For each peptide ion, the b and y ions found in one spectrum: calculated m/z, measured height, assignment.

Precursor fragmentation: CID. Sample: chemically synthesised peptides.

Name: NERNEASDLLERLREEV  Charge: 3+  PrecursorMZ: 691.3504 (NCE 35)
<pre>
pic 244.093 / 1 b2
pic 247.129 / 1 y2
pic 322.143 / 1 b5²⁺
pic 323.182 / 1 y5²⁺
pic 357.662 / 1 b6²⁺
pic 376.171 / 1 y3
pic 400.194 / 3 b3
pic 401.178 / 15 b7²⁺
pic 401.233 / 15 y6²⁺
pic 458.691 / 4 b8²⁺
pic 465.754 / 1 y7²⁺
pic 514.237 / 2 b4
pic 515.233 / 2 b9²⁺
pic 522.296 / 1 y8²⁺
pic 532.273 / 4 y4
pic 571.775 / 3 b10²⁺
pic 578.838 / 100 y9²⁺
pic 636.297 / 4 b11²⁺
pic 636.351 / 4 y10²⁺
pic 643.279 / 23 b5
pic 645.357 / 11 y5
pic 679.867 / 18 y11²⁺
pic 714.317 / 10 b6
pic 714.347 / 10 b12²⁺
pic 715.386 / 21 y12²⁺
pic 770.889 / 6 b13²⁺
pic 779.907 / 6 y13²⁺
pic 801.349 / 4 b7
pic 801.458 / 4 y6
pic 836.929 / 11 y14²⁺
pic 848.940 / 2 b14²⁺
pic 913.461 / 13 b15²⁺
pic 916.375 / 69 b8
pic 930.500 / 1 y7
pic 979.500 / 1 y16²⁺
pic 1029.460 / 7 b9
pic 1043.584 / 1 y8
pic 1142.544 / 2 b10
pic 1156.668 / 1 y9
pic 1271.586 / 5 b11
pic 1271.695 / 5 y10
</pre>

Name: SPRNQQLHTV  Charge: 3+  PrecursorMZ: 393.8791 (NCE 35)
<pre>
pic 110.071 / 1 H immonium
pic 118.086 / 2 y1
pic 171.100 / 1 b3²⁺
pic 185.092 / 7 b2
pic 219.134 / 18 y2
pic 228.122 / 10 b4²⁺
pic 235.142 / 2 y4²⁺
pic 292.151 / 63 b5²⁺
pic 299.171 / 8 y5²⁺
pic 341.193 / 4 b3
pic 356.180 / 100 b6²⁺
pic 356.193 / 100 y3
pic 363.201 / 6 y6²⁺
pic 412.722 / 7 b7²⁺
pic 420.222 / 5 y7²⁺
pic 455.236 / 23 b4
pic 469.277 / 76 y4
pic 481.252 / 37 b8²⁺
pic 498.273 / 33 y8²⁺
pic 531.776 / 20 b9²⁺
pic 546.799 / 23 y9²⁺
pic 583.295 / 11 b5
pic 597.336 / 27 y5
pic 711.353 / 2 b6
pic 725.394 / 1 y6
pic 824.437 / 2 b7
pic 839.437 / 1 y7
</pre>

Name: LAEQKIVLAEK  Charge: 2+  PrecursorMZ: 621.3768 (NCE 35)
<pre>
pic 185.128 / 9 b2
pic 276.155 / 13 y2
pic 280.176 / 1 y5²⁺
pic 314.171 / 12 b3
pic 342.208 / 1 b6²⁺
pic 347.193 / 32 y3
pic 391.742 / 1 b7²⁺
pic 400.766 / 2 y7²⁺
pic 442.230 / 17 b4
pic 448.284 / 1 b8²⁺
pic 460.277 / 46 y4
pic 464.795 / 13 y8²⁺
pic 483.803 / 1 b9²⁺
pic 529.316 / 33 y9²⁺
pic 548.324 / 2 b10²⁺
pic 559.345 / 52 y5
pic 564.835 / 100 y10²⁺
pic 570.325 / 15 b5
pic 672.429 / 84 y6
pic 683.409 / 23 b6
pic 782.477 / 37 b7
pic 800.524 / 58 y7
pic 895.561 / 31 b8
pic 928.583 / 42 y8
pic 966.598 / 28 b9
pic 1057.625 / 29 y9
pic 1095.641 / 31 b10
pic 1128.662 / 3 y10
</pre>